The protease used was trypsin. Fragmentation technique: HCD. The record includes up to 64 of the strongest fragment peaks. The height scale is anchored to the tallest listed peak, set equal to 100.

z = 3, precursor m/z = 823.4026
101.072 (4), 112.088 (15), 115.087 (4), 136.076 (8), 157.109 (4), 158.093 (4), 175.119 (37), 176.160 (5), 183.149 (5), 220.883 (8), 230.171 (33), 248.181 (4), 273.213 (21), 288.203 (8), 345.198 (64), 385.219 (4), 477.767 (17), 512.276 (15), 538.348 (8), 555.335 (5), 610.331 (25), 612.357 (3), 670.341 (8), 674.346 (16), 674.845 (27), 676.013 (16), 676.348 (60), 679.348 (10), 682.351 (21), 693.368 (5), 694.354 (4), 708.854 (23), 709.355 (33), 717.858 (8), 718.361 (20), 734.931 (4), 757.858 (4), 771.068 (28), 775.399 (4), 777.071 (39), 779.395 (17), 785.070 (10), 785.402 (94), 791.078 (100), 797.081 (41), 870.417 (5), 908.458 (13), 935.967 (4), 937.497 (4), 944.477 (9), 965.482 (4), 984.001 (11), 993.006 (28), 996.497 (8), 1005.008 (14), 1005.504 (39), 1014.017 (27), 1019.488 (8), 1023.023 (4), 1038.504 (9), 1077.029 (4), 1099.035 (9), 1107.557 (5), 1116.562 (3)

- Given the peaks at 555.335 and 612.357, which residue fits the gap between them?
  The residue matching the gap of 57.022 is glycine (G), residue mass 57.021.

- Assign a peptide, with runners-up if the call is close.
  (tmt)-DPLGARDS(ph)PGRESQYQNLR (confidence 99%)

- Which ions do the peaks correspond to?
  - 101.072: immonium Q
- 112.088: immonium R-NH3
- 136.076: immonium Y
- 157.109: y1-H2O
- 158.093: y1-NH3
- 175.119: y1
- 230.171: whole tag
- 288.203: y2
- 345.198: b1
- 385.219: y3-NH3
- 477.767: b7++
- 512.276: b8-H3PO4++
- 555.335: b3
- 610.331: internal PLGARD
- 612.357: b4
- 674.346: y11++
- 676.348: y5-NH3
- 693.368: y5
- 708.854: y12-H3PO4++
- 709.355: y12-H3PO4++ 13C
- 775.399: b13-H3PO4++
- 908.458: y7
- 937.497: b7-NH3
- 1019.488: y8-H2O

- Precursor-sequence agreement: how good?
  The computed m/z is 823.4009; the error is therefore +2.1 ppm.

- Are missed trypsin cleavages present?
  2, on the C-terminal side of R6 and R11.

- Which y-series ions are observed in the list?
  y1, y2, y5, y7 and y11.

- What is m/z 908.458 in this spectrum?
  Assignment for m/z 908.458: y7, i.e. the last 7 residues (SQYQNLR), charge 1+.